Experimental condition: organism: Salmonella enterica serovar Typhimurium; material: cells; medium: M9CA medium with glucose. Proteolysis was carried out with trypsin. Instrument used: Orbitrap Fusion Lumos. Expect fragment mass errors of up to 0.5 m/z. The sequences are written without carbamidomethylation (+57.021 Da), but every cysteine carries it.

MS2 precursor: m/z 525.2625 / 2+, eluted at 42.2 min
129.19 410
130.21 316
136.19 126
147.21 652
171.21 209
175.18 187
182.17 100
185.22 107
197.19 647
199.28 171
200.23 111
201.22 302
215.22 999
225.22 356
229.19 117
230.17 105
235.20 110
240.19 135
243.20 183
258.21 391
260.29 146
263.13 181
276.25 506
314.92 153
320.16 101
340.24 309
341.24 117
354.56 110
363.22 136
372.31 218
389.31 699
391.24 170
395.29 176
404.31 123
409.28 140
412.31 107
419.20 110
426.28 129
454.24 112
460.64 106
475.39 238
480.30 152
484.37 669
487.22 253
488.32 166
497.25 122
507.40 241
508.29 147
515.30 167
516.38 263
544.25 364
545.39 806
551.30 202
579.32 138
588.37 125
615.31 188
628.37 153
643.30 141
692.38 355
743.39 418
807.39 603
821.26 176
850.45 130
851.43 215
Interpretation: ELDM[+15.9949]GVLEK
ID confidence: 99%
Lower-ranked matches: none close
Mass error: -0.6 ppm
Intensity explained: 45%
Cleavages seen: 6 of 8
Peak labels:
* 215.22 = a(2)
* 545.39 = y(5)
* 389.31 = y(3)
* 147.21 = y(1)
* 807.39 = y(7)
* 276.25 = y(2)
* 129.19 = y(1)-H2O
* 544.25 = b(5)-H2O
* 225.22 = b(2)-H2O
* 692.38 = y(6)
* 340.24 = b(3)-H2O
* 516.38 = parent-H2O^2
* 487.22 = b(4)-H2O
* 372.31 = y(3)-NH3
* 243.20 = b(2)
* 643.30 = b(6)-H2O
* 404.31 = y(7)^2